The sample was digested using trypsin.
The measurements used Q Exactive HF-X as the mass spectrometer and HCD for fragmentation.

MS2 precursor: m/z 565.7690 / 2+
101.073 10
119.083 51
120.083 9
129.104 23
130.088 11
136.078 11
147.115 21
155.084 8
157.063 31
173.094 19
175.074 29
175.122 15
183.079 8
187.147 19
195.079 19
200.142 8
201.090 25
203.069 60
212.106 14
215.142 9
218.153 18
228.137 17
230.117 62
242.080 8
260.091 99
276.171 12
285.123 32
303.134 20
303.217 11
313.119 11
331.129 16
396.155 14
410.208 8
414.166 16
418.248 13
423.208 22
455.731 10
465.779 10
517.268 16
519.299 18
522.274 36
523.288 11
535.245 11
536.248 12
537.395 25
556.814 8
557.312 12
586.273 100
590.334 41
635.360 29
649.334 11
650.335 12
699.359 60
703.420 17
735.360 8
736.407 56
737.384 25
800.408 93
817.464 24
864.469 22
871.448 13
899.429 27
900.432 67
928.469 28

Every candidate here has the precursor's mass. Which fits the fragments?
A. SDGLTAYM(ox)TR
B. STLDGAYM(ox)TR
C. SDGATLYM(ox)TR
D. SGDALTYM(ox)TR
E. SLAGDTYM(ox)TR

Option C, SDGATLYM(ox)TR. Totals of matched b and y ions: 8 for A, 4 for B, 11 for C, 8 for D and 4 for E.

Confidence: secure
Labelled peaks: 136.078 imm(Y), 175.074 a2, 175.122 y1, 203.069 b2, 212.106 int GAT-H2O, 230.117 int GAT, 242.080 b3-H2O, 260.091 b3, 276.171 y2, 303.134 a4, 313.119 b4-H2O, 331.129 b4, 414.166 b5-H2O, 423.208 y3, 455.731 y8-H2O²⁺, 522.274 y4-CH4SO, 586.273 y4, 635.360 y5-CH4SO, 699.359 y5, 736.407 y6-CH4SO, 800.408 y6, 864.469 y8-CH4SO, 871.448 y7, 928.469 y8